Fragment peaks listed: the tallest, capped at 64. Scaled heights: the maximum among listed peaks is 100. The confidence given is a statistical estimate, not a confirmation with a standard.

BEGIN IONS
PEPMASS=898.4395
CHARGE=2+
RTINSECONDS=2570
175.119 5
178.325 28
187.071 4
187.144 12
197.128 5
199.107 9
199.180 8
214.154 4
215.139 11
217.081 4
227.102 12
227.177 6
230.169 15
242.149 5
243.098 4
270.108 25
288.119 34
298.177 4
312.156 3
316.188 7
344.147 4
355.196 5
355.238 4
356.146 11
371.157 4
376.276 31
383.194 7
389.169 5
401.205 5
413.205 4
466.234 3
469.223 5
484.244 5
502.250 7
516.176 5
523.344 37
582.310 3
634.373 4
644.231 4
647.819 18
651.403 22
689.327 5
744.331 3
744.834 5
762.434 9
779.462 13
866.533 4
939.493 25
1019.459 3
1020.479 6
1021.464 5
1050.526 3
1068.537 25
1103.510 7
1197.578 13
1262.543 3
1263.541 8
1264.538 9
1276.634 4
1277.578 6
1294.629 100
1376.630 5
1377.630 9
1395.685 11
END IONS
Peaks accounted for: y(1) at 376.28, y(2) at 523.34, y(3) at 651.40, y(4) at 779.46, y(5) at 939.49, y(6) at 1068.54, y(7) at 1197.58, y(8) at 1294.63, y(8)++ at 647.82, y(9) at 1395.69, b(2) at 187.07, b(3) at 288.12, b(4) at 401.21, b(5) at 502.25, y(3)-NH3 at 634.37, y(4)-NH3 at 762.43, y(6)-H2O at 1050.53, b(3)-H2O at 270.11, b(4)-H2O at 383.19, b(5)-H2O at 484.24, int TL-CO at 187.14, int TL-H2O at 197.13, int TP at 199.11, int TL at 215.14, int DT at 217.08, int PE at 227.10, int TLT-H2O at 298.18, int TLT at 316.19, int PEE at 356.15, int PEEC[Carbamidomethyl] at 516.18, int PEEC[Carbamidomethyl]Q at 644.23, cleaved tag at 230.17
Candidate peptides: {"ADTLTPEEC[Carbamidomethyl]QQFK[TMT6plex]": "99%"}
Modified residues: carbamidomethylation on C9 and a TMT 6/10/11-plex tag on K13
Molecular formula: C74[13C]4H123N18[15N]O27S
Share of listed intensity explained: 73%
Taxon: Homo sapiens
Measured neutral mass: 1794.864 Da
Residues whose order the peaks leave open: A1-D2

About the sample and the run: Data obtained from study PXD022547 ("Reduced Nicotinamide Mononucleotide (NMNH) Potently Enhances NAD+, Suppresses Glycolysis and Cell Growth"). This one is from Homo sapiens. Sample details: material: cultured cells. For digestion, trypsin was used. Instrument: Orbitrap Fusion Lumos, HCD.